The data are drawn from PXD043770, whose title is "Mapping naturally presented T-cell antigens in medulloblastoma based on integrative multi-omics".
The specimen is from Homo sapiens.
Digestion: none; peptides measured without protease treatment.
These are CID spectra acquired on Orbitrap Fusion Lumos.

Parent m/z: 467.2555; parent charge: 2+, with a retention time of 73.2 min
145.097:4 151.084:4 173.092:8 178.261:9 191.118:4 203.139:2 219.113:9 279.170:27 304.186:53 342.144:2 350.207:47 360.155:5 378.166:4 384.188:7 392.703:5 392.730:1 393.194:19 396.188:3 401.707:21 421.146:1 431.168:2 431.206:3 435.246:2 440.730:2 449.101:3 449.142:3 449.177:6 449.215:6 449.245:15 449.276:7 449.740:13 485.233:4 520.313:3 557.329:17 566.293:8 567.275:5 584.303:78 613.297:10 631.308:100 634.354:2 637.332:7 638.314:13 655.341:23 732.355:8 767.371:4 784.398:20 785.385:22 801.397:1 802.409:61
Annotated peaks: 279.170 = y2 +FI | 350.207 = y3 +A | 449.276 = y4 +V | 520.313 = y5 +A | 634.354 = y6 +N | 485.233 = b5 | 584.303 = b6 +V | 655.341 = b7 +A | 802.409 = b8 +F | 396.188 = b4-H2O | 566.293 = b6-H2O | 567.275 = b6-NH3 | 637.332 = b7-H2O | 638.314 = b7-NH3 | 784.398 = b8-H2O | 785.385 = b8-NH3 | 191.118 = internal AF-CO | 219.113 = internal AF
Matches:
- EVANAVAFI (prob. 75%)
- QQDLVAFL (prob. 20%)
Neutral mass: 932.496 Da